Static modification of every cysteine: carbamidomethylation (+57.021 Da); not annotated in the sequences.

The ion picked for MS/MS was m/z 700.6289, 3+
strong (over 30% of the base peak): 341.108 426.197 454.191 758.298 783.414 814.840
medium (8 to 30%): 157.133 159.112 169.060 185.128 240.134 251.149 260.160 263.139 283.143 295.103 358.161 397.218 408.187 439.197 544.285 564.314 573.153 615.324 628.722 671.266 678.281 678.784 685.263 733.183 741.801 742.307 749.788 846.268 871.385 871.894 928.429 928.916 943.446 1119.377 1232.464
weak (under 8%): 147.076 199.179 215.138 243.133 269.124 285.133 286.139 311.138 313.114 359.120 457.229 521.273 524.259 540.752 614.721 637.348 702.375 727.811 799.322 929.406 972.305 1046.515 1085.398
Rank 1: EGGDLLCCDHCPAAFHLQ (near certain, 99%)
Chemical formula: C87H130N26O29S3
Precursor mass error: -0.5 ppm
Explained intensity: 54%
Taxon: Homo sapiens
Neutral mass: 2098.865 Da
Stretches of unproven order: E1-D4, C8-D9, P12-A13
Fragment assignments: 147.076 y1 +Q | 260.160 y2 +L | 397.218 y3 +H | 544.285 y4 +F | 615.324 y5 +A | 783.414 y7 +PA | 943.446 y8 +C | 540.752 y9²⁺ +H | 678.281 y11²⁺ +CD | 758.298 y12²⁺ +C | 814.840 y13²⁺ +L | 871.385 y14²⁺ +L | 359.120 b4 | 243.133 y2-NH3 | 749.788 y12-NH3²⁺ | 169.060 b2-H2O | 341.108 b4-H2O | 454.191 b5-H2O | 240.134 internal PAA | 251.149 internal HL | 285.133 internal FH | 286.139 internal GDL | 524.259 internal PAAFH | 573.153 internal CCDH | 637.348 internal PAAFHL | 678.784 y11²⁺ 13C | 871.894 y14²⁺ 13C

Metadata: The sample originates from Homo sapiens. Sample details: strain: K562; treatment: none (nuclear proteome); extract: nuclear extract, FASP digest; method: label-free, SAX fractionation; fraction: SAX pH 5. Fragmentation | HCD.